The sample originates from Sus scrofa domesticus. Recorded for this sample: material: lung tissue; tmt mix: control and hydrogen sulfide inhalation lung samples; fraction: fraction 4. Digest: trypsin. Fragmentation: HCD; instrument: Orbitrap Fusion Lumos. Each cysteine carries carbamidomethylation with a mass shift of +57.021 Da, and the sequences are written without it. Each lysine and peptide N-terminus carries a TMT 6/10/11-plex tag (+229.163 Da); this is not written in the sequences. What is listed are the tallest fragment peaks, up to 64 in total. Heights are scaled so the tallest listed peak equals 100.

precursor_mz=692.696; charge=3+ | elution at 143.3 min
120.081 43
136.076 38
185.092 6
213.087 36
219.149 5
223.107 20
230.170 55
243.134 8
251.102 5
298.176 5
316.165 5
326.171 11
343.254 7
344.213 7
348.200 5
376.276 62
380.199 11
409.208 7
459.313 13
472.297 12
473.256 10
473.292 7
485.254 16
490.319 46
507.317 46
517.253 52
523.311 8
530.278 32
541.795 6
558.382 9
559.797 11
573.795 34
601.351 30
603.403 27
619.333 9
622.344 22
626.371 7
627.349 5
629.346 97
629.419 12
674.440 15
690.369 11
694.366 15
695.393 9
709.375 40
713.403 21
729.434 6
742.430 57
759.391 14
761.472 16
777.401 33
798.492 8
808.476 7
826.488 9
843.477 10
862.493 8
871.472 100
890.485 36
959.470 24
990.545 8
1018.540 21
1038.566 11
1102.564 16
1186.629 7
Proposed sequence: NEGVIEFVSYSDMK
Conf.: high, 99%
Alternative assignments: -
Modifications: only the fixed ones
Formula: C87[13C]8H148N18[15N]2O29S
Matched intensity: 55%
Bonds covered: 12 of 13
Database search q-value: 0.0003
Observed mass: 2075.066 Da
Stretches of unproven order: S9-Y10
Fragment assignments: 120.081 (imm. F), 136.076 (imm. Y), 223.107 (internal SY-CO), 230.170 (intact tag), 243.134 (internal IE), 251.102 (internal SY), 344.213 (b1), 376.276 (y1), 473.256 (b2), 507.317 (y2), 530.278 (b3), 601.351 (a4), 622.344 (y3), 629.346 (b4), 709.375 (y4), 742.430 (b5), 843.477 (a6), 871.472 (b6), 959.470 (y6), 990.545 (a7), 1018.540 (b7), 1186.629 (b9-H2O)
Another precursor seems to contribute: LEM(ox)ASLPDLTSAINK (3+, m/z 693.06): 472.297 (b2), 490.319 (y2), 603.403 (y3), 619.333 (b3), 674.440 (y4), 690.369 (b4), 761.472 (y5), 777.401 (b5), 890.485 (b6), 1102.564 (b8)